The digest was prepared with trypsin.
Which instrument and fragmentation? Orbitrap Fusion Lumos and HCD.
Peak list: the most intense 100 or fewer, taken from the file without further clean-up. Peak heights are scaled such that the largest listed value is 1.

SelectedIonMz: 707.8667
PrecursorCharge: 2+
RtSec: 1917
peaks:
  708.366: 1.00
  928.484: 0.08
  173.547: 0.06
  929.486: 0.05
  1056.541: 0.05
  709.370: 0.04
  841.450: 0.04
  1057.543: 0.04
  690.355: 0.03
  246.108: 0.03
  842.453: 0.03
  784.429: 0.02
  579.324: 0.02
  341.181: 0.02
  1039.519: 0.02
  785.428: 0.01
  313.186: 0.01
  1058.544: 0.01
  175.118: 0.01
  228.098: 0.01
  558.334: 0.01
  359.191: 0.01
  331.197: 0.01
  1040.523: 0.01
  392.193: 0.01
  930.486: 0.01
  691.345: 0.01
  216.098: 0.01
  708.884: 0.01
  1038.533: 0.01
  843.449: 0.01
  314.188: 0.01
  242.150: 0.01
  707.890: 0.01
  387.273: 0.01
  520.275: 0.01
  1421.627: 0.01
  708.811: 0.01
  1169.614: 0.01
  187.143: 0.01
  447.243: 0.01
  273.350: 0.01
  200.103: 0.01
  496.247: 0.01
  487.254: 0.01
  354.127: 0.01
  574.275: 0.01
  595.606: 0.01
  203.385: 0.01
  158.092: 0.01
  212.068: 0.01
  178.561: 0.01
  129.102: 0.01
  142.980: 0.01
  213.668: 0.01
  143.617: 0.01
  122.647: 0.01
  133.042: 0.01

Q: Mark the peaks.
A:
mz,ion
158.092,y(1)-NH3
175.118,y(1)
216.098,QS internal
228.098,b(3)-H2O
242.150,IQ internal
246.108,b(3)
331.197,a(4)
341.181,b(4)-H2O
359.191,b(4)
387.273,y(3)
487.254,b(5)
558.334,y(5)
574.275,b(6)
784.429,y(7)
785.428,y(7) 13C
841.450,y(8)
842.453,y(8) 13C
928.484,y(9)
929.486,y(9) 13C
930.486,y(9) 13C2
1038.533,y(10)-H2O
1039.519,y(10)-NH3
1040.523,y(10)-NH3 13C
1056.541,y(10)
1057.543,y(10) 13C
1058.544,y(10) 13C2
1169.614,y(11)

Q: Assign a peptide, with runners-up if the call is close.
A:
1. SGTIQSGPEGNLVR | 99%

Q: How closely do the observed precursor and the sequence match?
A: Expected m/z 707.8679; deviation -1.7 ppm.